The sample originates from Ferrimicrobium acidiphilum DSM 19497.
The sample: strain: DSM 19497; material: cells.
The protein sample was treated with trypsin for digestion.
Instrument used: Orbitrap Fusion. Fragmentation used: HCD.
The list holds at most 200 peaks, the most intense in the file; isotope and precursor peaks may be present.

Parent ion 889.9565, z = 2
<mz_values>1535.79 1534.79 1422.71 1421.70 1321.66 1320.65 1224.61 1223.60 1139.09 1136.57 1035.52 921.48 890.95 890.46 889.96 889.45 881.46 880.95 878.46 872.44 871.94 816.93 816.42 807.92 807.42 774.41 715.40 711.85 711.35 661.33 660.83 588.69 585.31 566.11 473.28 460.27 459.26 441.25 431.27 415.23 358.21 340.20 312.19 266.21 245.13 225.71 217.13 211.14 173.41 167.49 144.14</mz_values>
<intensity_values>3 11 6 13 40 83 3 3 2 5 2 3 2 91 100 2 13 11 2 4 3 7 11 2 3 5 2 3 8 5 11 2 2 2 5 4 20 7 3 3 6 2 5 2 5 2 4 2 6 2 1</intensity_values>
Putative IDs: {"FPLTPSTNFSVDNLAR": "99%"}
PTMs: none
Formula: C80H123N21O25
Mass error: -0.8 ppm
Protein: Periplasmic oligopeptide-binding protein (oppA, A0A0D8FXN5)
Position in protein: 73-88
Species: Ferrimicrobium acidiphilum
Precursor neutral mass: 1777.898 Da
Peptide ends: one end was not made by the enzyme
Peak annotations: 889.96 is prec^2+ | 890.46 is prec^2+ 13C | 1320.65 is y12 | 1321.66 is y12 13C | 459.26 is b4 | 1421.70 is y13 | 881.46 is prec-H2O^2+ 13C | 1534.79 is y14 | 816.42 is y15^2+ | 880.95 is prec-H2O^2+ | 660.83 is y12^2+ | 711.35 is y13^2+ | 441.25 is b4-H2O | 816.93 is y15^2+ 13C | 1422.71 is y13 13C | 358.21 is b3 | 1136.57 is y10 | 473.28 is y4 | 245.13 is b2 | 774.41 is y7 | 661.33 is y12^2+ 13C | 312.19 is internal PLT | 217.13 is a2 | 431.27 is a4 | 711.85 is y13^2+ 13C | 1535.79 is y14 13C | 1224.61 is y11 13C | 807.42 is y15-H2O^2+ | 921.48 is y8 | 1223.60 is y11 | 340.20 is b3-H2O | 807.92 is y15-H2O^2+ 13C | 890.95 is prec^2+ 13C2 | 211.14 is internal PL | 1035.52 is y9